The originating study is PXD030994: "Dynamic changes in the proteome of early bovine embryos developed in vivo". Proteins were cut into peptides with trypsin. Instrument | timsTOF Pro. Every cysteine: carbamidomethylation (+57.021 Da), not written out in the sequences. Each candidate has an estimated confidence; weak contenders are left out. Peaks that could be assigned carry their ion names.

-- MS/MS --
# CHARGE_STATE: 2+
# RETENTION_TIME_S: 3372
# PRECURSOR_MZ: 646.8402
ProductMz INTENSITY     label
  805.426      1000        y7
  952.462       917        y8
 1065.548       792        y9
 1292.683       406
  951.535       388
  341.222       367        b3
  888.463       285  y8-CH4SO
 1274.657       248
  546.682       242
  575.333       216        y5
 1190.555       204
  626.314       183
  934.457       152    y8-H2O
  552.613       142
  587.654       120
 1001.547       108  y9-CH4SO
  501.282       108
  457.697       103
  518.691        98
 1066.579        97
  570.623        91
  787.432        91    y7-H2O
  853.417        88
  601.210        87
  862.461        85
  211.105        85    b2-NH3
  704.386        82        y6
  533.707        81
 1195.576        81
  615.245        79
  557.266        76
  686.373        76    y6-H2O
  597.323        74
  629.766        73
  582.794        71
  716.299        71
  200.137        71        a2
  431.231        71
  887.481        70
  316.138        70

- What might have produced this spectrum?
  LNLM[+15.9949]TEVSELK
Reliability: near certain, 99%

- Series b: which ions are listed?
  b3.

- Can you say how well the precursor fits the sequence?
  Theoretical m/z 646.8420; mass error -2.7 ppm.

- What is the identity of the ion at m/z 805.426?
  m/z 805.426 corresponds to y7, i.e. the last 7 residues (TEVSELK), charge 1+.

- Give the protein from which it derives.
  PPFIA binding protein 2 (PPFIBP2, F1N311), residues 175 to 185.